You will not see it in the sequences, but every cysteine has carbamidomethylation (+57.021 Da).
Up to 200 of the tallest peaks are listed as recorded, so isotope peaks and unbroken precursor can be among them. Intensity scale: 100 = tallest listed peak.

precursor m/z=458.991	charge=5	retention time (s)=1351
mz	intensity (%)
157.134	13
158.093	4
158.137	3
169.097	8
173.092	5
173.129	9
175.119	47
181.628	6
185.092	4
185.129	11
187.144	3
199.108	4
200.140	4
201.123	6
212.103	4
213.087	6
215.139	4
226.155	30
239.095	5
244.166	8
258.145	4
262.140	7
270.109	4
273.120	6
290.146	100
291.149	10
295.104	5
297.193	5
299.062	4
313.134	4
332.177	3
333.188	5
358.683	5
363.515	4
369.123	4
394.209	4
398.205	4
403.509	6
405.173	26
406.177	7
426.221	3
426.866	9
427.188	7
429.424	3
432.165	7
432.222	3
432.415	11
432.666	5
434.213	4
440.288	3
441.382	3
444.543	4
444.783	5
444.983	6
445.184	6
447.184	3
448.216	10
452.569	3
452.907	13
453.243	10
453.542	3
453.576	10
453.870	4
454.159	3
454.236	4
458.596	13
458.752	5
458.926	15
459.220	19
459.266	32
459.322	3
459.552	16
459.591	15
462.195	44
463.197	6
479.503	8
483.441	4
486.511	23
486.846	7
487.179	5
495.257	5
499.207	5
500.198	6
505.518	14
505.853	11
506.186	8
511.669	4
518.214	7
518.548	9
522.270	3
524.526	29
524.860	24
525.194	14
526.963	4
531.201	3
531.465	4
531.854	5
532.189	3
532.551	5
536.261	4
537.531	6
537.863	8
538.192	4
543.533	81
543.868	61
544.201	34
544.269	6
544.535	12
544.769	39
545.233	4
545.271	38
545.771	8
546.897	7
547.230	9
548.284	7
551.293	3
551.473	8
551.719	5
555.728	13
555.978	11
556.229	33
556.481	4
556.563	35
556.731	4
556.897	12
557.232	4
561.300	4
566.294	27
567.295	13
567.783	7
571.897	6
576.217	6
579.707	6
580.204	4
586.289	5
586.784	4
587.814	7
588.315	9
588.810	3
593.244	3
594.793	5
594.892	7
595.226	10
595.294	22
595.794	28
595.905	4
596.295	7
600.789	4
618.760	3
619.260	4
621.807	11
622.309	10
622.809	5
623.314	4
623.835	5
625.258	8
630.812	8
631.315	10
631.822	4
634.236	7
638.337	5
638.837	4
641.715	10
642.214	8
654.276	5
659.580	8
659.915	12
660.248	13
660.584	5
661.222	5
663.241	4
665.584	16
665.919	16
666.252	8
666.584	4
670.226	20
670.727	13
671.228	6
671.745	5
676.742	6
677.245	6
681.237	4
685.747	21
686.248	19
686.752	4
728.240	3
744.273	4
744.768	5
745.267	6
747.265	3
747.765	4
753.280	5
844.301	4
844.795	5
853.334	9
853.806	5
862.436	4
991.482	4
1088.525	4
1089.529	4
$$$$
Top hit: none found
Measured neutral mass: 2289.919 Da

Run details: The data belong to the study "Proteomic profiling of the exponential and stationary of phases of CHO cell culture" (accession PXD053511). The sample was prepared from Cricetulus griseus. Experimental condition: strain: CHO-K1GS (non-antibody producing); material: cell pellet; medium: CD FortiCHO with 4 mM L-glutamine; treatment: cycloheximide before harvest; dose: 100 µg/ml for 5 min; time: 96 h (exponential phase). Digestion was done with trypsin. Instrument used: Orbitrap Eclipse. Fragmentation used: HCD.